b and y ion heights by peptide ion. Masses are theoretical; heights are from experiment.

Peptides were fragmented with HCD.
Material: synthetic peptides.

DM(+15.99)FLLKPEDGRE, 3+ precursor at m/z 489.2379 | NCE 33
148.06=11% y1
263.07=30% b2
304.16=1% y2
351.66=30% y6++
361.18=28% y3
410.14=13% b3
415.70=26% y7++
431.23=1% b7++
472.25=10% y8++
476.21=25% y4
523.22=3% b4
528.79=14% y9++
602.32=35% y10++
605.25=13% y5
675.84=1% y11++
702.31=100% y6
830.40=11% y7
943.48=8% y8

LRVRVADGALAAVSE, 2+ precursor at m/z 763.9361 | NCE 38
148.06=25% y1
235.09=33% y2
270.19=4% b2
334.16=2% y3
405.75=81% b7++
434.26=7% b8++
469.78=22% b9++
526.32=55% b10++
561.84=100% b11++
597.36=99% b12++
646.89=20% b13++
690.41=5% b14++
695.47=2% b6
810.49=12% b7
938.55=5% b9
1051.64=2% b10
1122.67=3% b11
1193.71=6% b12
1257.68=3% y13

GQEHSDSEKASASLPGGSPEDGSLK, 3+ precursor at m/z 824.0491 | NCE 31
147.11=3% y1
186.09=4% b2
404.25=11% y4
452.19=5% b4
519.28=3% y5
522.25=31% y11++
535.23=6% b10++
539.22=3% b5
578.75=5% b11++
614.27=3% b12++
657.78=7% b13++
714.32=7% b14++
745.37=19% y7
870.32=14% b8
889.43=9% y9
946.45=18% y10
998.42=6% b9
1043.50=100% y11
1069.45=6% b10
1427.64=7% b14

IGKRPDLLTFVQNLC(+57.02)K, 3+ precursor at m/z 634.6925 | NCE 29
147.11=26% y1
171.11=10% b2
307.14=38% y2
331.67=5% y5++
334.20=16% b6++
381.20=12% y6++
390.74=23% b7++
420.23=13% y3
447.28=52% b8++
454.74=18% y7++
497.81=52% b9++
505.26=12% y8++
534.27=42% y4
571.34=52% b10++
620.87=25% b11++
662.33=100% y5
667.39=24% b6
684.90=10% b12++
741.92=14% b13++
761.40=97% y6
780.47=58% b7
798.47=11% b14++
802.43=7% y13++
878.48=6% b15++
893.56=41% b8
894.99=31% y15++
908.47=75% y7
994.60=21% b9
1009.51=70% y8
1122.60=4% y9
1141.67=17% b10
1240.74=6% b11

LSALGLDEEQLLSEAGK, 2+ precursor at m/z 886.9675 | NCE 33
147.11=10% y1
201.12=27% b2
204.13=36% y2
272.16=72% b3
275.17=52% y3
385.24=10% b4
404.21=27% y4
442.27=25% b5
491.25=100% y5
555.35=5% b6
604.33=57% y6
670.38=3% b7
717.41=35% y7
751.39=3% y14++
799.42=3% b8
845.47=22% y8
974.52=27% y9
1056.52=5% b10
1103.56=24% y10
1218.58=53% y11
1331.67=18% y12
1388.69=64% y13
1501.77=8% y14
1572.81=3% y15

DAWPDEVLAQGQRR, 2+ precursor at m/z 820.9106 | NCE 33
175.12=17% y1
187.07=2% b2
331.22=1% y2
373.15=6% b3
414.74=4% y7++
464.28=14% y8++
516.30=2% y4
528.80=79% y9++
586.31=2% y10++
634.84=54% y11++
644.36=2% y5
714.27=2% b6
715.40=4% y6
727.88=13% y12++
763.40=100% y13++
828.48=4% y7
1056.59=3% y9
1171.62=3% y10
1268.67=10% y11
1466.70=2% b13

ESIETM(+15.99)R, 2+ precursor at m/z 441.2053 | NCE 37
175.12=55% y1
217.08=18% b2
322.15=19% y2
330.17=2% b3
423.20=84% y3
552.24=100% y4
665.33=13% y5
752.36=4% y6

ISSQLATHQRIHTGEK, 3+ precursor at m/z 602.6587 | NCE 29
147.11=10% y1
201.12=20% b2
416.21=4% b4
434.22=6% y4
553.30=8% y9++
571.28=5% y5
603.82=10% y10++
639.34=30% y11++
686.88=3% b12++
695.88=38% y12++
759.91=11% y13++
803.43=75% y14++
830.43=6% b15++
838.44=20% b8
846.94=100% y15++

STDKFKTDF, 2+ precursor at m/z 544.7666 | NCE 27
166.09=20% y1
189.09=29% b2
281.11=24% y2
304.11=7% b3
354.19=1% b6++
382.16=8% y3
393.21=8% y6++
404.71=6% b7++
432.21=11% b4
450.73=39% y7++
462.23=100% b8++
501.25=28% y8++
510.26=16% y4
579.28=18% b5
657.32=35% y5
707.37=14% b6
785.42=19% y6
808.42=11% b7
900.45=42% y7
923.45=11% b8
1001.49=2% y8

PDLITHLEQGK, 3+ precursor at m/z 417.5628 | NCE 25
147.11=5% y1
204.13=8% y2
213.09=26% b2
287.66=2% y5++
326.17=11% b3
332.19=8% y3
339.18=18% b6++
356.19=16% y6++
395.73=4% b7++
406.72=30% y7++
439.26=4% b4
460.25=5% b8++
461.24=17% y4
463.26=26% y8++
519.80=45% y9++
524.28=3% b9++
540.30=4% b5
552.79=3% b10++
574.32=32% y5
577.31=100% y10++
677.36=5% b6
711.38=12% y6
790.45=1% b7
812.43=21% y7
919.49=1% b8
925.51=5% y8

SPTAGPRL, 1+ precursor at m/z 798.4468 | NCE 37
185.09=100% b2
286.14=74% b3
357.18=40% b4
414.20=49% b5
442.28=66% y4
513.31=39% y5
667.35=41% b7

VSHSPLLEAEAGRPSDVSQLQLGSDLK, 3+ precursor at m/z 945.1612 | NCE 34
147.11=52% y1
187.11=6% b2
260.20=98% y2
311.17=2% b6++
324.17=100% b3
375.22=24% y3
411.20=74% b4
462.26=26% y4
519.28=60% y5
621.34=11% b6
632.36=54% y6
760.42=14% y7
823.91=6% b16++
850.45=5% y16++
863.46=5% b8
873.50=14% y8
885.97=7% y17++
934.50=4% b9
950.49=6% y18++
980.99=7% b19++
986.01=14% y19++
1050.53=18% y20++
1063.54=4% b10
1088.59=11% y10
1107.07=18% y21++
1163.62=9% y22++
1187.66=13% y11
1212.14=69% y23++
1255.66=22% y24++
1486.77=13% y14
1971.01=4% y19